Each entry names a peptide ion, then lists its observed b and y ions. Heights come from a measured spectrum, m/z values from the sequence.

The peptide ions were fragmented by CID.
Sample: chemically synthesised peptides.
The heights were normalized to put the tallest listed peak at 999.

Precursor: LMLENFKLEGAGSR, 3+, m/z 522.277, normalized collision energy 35
(245.132 70)[b2] (319.172 20)[y3] (358.216 10)[b3] (409.230 10)[y8^2+] (447.231 60)[y5] (482.764 10)[y9^2+] (487.258 10)[b4] (539.786 70)[y10^2+]
(559.799 30)[b9^2+] (576.274 20)[y6] (604.307 80)[y11^2+] (652.339 20)[b12^2+] (660.849 999)[y12^2+] (689.358 10)[y7] (726.369 110)[y13^2+]

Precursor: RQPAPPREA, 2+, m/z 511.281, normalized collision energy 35
(219.098 30)[y2] (227.132 20)[b4^2+] (236.629 20)[y4^2+] (275.658 50)[b5^2+] (285.167 210)[b2] (369.201 20)[y7^2+] (375.199 10)[y3] (382.220 10)[b3]
(402.235 569)[b7^2+] (433.230 30)[y8^2+] (453.257 999)[b4] (466.757 699)[b8^2+] (472.251 170)[y4] (550.310 90)[b5] (569.304 160)[y5] (640.341 60)[y6]
(647.362 30)[b6] (737.394 799)[y7] (803.464 10)[b7] (865.453 450)[y8]

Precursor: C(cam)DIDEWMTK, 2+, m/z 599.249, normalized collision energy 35
(248.160 130)[y2] (276.065 380)[b2] (379.201 170)[y3] (389.149 729)[b3] (405.179 10)[y6^2+] (461.721 10)[y7^2+] (504.176 150)[b4] (565.280 350)[y4]
(633.218 80)[b5] (694.323 290)[y5] (809.350 999)[y6] (819.298 70)[b6] (922.434 689)[y7] (950.338 90)[b7] (1037.461 50)[y8] (1051.386 70)[b8]

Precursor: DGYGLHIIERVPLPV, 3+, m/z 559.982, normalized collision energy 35
(215.139 217)[y2] (336.119 24)[b3] (425.276 12)[y4] (627.336 84)[b11^2+] (643.283 24)[b6] (671.914 229)[y12^2+] (675.862 24)[b12^2+] (732.404 999)[b13^2+]
(753.446 96)[y13^2+] (780.930 12)[b14^2+] (809.488 12)[y7]

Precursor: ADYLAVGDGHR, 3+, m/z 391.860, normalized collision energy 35
(185.103 10)[y3^2+] (187.071 140)[b2] (271.128 30)[y5^2+] (320.662 60)[y6^2+] (350.135 50)[b3] (356.180 400)[y7^2+] (369.199 10)[y3] (412.722 180)[y8^2+]
(463.219 30)[b4] (494.254 999)[y9^2+] (534.256 20)[b5] (541.248 40)[y5] (551.767 150)[y10^2+]

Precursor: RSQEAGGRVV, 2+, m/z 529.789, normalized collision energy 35
(217.155 17)[y2] (343.664 34)[b7^2+] (372.199 34)[b3] (408.222 138)[y8^2+] (421.715 999)[b8^2+] (451.738 86)[y9^2+] (471.249 465)[b9^2+] (487.299 52)[y5]
(501.242 310)[b4] (558.336 465)[y6] (572.279 121)[b5] (629.300 69)[b6] (686.322 86)[b7] (687.378 86)[y7] (815.437 69)[y8] (902.469 172)[y9]

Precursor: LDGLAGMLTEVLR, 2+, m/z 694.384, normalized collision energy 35
(286.140 140)[b3] (288.203 50)[y2] (387.271 70)[y3] (399.224 70)[b4] (470.261 160)[b5] (516.314 170)[y4] (527.282 50)[b6] (551.818 20)[y10^2+]
(580.329 40)[y11^2+] (617.362 350)[y5] (637.842 60)[y12^2+] (658.323 130)[b7] (730.446 430)[y6] (771.407 140)[b8] (861.486 170)[y7] (872.455 60)[b9]
(918.508 999)[y8] (989.545 679)[y9] (1001.497 60)[b10] (1100.566 70)[b11] (1102.629 30)[y10] (1159.650 60)[y11] (1213.650 70)[b12]

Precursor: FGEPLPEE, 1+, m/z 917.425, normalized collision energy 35
(334.140 50)[b3] (374.156 789)[y3] (431.193 30)[b4] (487.240 30)[y4] (544.277 859)[b5] (584.293 999)[y5] (641.329 40)[b6] (713.335 70)[y6]
(770.357 460)[y7]

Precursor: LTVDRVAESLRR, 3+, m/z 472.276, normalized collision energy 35
(175.119 324)[y1] (215.139 135)[b2] (222.656 13)[y3^2+] (266.172 797)[y4^2+] (314.207 67)[b3] (331.220 175)[y2] (342.706 13)[b6^2+] (366.212 67)[y6^2+]
(378.224 175)[b7^2+] (415.746 257)[y7^2+] (429.234 108)[b4] (442.745 40)[b8^2+] (444.304 122)[y3] (493.796 283)[y8^2+] (531.336 122)[y4] (542.803 230)[b10^2+]
(551.310 189)[y9^2+] (585.336 95)[b5] (600.844 283)[y10^2+] (620.854 999)[b11^2+] (651.368 310)[y11^2+] (660.379 67)[y5] (684.404 27)[b6] (731.416 27)[y6]
(755.441 81)[b7] (830.484 13)[y7] (884.484 310)[b8] (971.516 27)[b9] (1084.600 27)[b10] (1101.612 13)[y9]

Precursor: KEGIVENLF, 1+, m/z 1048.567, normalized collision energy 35
(428.250 60)[b4] (522.256 20)[y4] (527.319 160)[b5] (621.324 30)[y5] (656.361 270)[b6] (770.404 200)[b7] (791.430 20)[y7] (883.488 999)[b8]
(920.472 60)[y8]

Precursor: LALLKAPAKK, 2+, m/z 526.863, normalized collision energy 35
(185.128 260)[b2] (257.671 50)[y5^2+] (275.208 60)[y2] (298.213 699)[b3] (321.719 60)[y6^2+] (346.245 10)[y3] (378.261 90)[y7^2+] (389.763 10)[b8^2+]
(411.297 220)[b4] (434.803 999)[y8^2+] (443.298 360)[y4] (453.810 70)[b9^2+] (470.321 470)[y9^2+] (514.335 769)[y5] (539.392 100)[b5] (610.429 619)[b6]
(642.430 859)[y6] (707.481 10)[b7] (755.514 509)[y7] (778.519 180)[b8] (868.598 200)[y8] (906.614 470)[b9] (939.635 10)[y9]

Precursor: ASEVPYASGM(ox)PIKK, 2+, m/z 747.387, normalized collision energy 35
(288.119 90)[b3] (387.187 80)[b4] (388.292 20)[y3] (485.345 70)[y4] (505.771 20)[y9^2+] (554.297 639)[y10^2+] (603.831 200)[y11^2+] (632.380 20)[y5]
(647.304 20)[b6] (668.352 50)[y12^2+] (674.334 20)[b13^2+] (689.401 60)[y6] (711.869 20)[y13^2+] (718.341 50)[b7] (776.433 120)[y7] (805.373 20)[b8]
(847.471 120)[y8] (1009.430 40)[b10] (1010.534 80)[y9] (1107.587 999)[y10] (1206.655 10)[y11] (1219.566 20)[b12] (1347.661 20)[b13]

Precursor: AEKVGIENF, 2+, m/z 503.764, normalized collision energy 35
(166.086 250)[y1] (201.087 340)[b2] (243.140 10)[b5^2+] (280.129 310)[y2] (329.182 210)[b3] (364.203 20)[b7^2+] (403.724 30)[y7^2+] (409.172 350)[y3]
(421.224 320)[b8^2+] (428.250 430)[b4] (468.245 80)[y8^2+] (485.272 300)[b5] (522.256 70)[y4] (579.277 270)[y5] (598.356 709)[b6] (678.346 979)[y6]
(727.398 460)[b7] (806.441 999)[y7] (841.441 380)[b8] (935.483 20)[y8]